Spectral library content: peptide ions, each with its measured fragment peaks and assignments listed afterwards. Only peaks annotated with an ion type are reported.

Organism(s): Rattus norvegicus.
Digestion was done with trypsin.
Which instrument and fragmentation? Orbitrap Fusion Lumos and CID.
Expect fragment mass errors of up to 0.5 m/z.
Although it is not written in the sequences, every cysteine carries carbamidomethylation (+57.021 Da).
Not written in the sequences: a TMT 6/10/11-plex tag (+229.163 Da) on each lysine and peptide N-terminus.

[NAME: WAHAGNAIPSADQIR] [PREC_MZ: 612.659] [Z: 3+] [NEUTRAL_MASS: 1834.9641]
393.7,13 (y(7)²⁺)
433.7,8 (b(6)²⁺)
469.3,66 (b(7)²⁺)
525.7,100 (b(8)²⁺)
533.9,2 (y(10)-H2O²⁺)
606.4,3 (b(3)-H2O)
689.3,2 (y(6))
786.3,90 (y(7))
787.3,21 (y(7)+i)
899.5,3 (y(8))
900.3,1 (y(8)+i)
1050.5,5 (b(8))
1051.6,1 (b(8)+i)
How sure: high

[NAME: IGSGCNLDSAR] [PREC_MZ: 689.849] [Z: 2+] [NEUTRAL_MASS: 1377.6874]
333.2,44 (y(3))
343.3,11 (b(1))
400.2,4 (b(2))
448.2,2 (y(4))
487.3,5 (b(3))
657.3,31 (y(6)-H2O)
681.0,31 (prec-H2O²⁺)
704.3,5 (b(5))
818.3,12 (b(6) or y(7)-NH3)
892.4,6 (y(8))
931.5,11 (b(7))
979.5,5 (y(9))
1036.5,41 (y(10))
1037.5,4 (y(10)+i)
1046.5,100 (b(8))
1133.5,7 (b(9))
1204.6,10 (b(10))
How sure: high

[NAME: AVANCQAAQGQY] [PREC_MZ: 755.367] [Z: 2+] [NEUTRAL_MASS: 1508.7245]
350.0,10 (y(3)-NH3)
367.1,36 (y(3))
400.2,14 (b(2))
471.3,24 (b(3))
477.1,9 (y(4)-H2O)
478.2,11 (y(4)-NH3)
495.2,61 (y(4))
496.1,21 (y(4)+i)
566.3,65 (y(5))
585.3,19 (b(4))
637.2,18 (y(6))
746.6,100 (prec-H2O²⁺)
873.5,34 (b(6))
944.4,72 (b(7))
1015.5,90 (b(8))
1110.5,21 (y(10))
1143.5,94 (b(9))
1200.5,17 (b(10))
How sure: high

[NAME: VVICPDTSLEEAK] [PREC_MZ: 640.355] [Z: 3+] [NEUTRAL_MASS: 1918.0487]
376.3,77 (y(1))
377.3,7 (y(1)+i)
447.3,43 (y(2))
507.7,15 (b(7)²⁺)
541.4,16 (b(3))
542.4,19 (b(8)-H2O²⁺)
576.4,39 (y(3))
577.4,6 (y(3)+i)
598.9,77 (b(9)-H2O²⁺)
607.7,21 (b(9)²⁺)
663.4,8 (b(10)-H2O²⁺)
672.5,45 (b(10)²⁺)
687.3,6 (y(4)-H2O)
701.4,20 (b(4))
705.4,42 (y(4))
706.4,7 (y(4)+i)
736.8,44 (b(11)²⁺)
772.5,100 (b(12)²⁺)
913.4,6 (b(6))
1014.5,10 (b(7))
1083.6,6 (b(8)-H2O)
1101.6,8 (b(8))
1214.7,12 (b(9))
How sure: high

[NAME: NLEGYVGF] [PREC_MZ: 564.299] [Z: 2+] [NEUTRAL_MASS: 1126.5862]
166.1,5 (y(1))
223.1,30 (y(2))
322.2,20 (y(3))
457.2,3 (b(2))
485.2,3 (y(4))
542.2,5 (y(5))
555.3,40 (prec-H2O²⁺)
586.4,6 (b(3))
643.3,3 (b(4))
671.2,2 (y(6))
806.4,57 (b(5))
905.5,100 (b(6))
962.5,32 (b(7))
How sure: high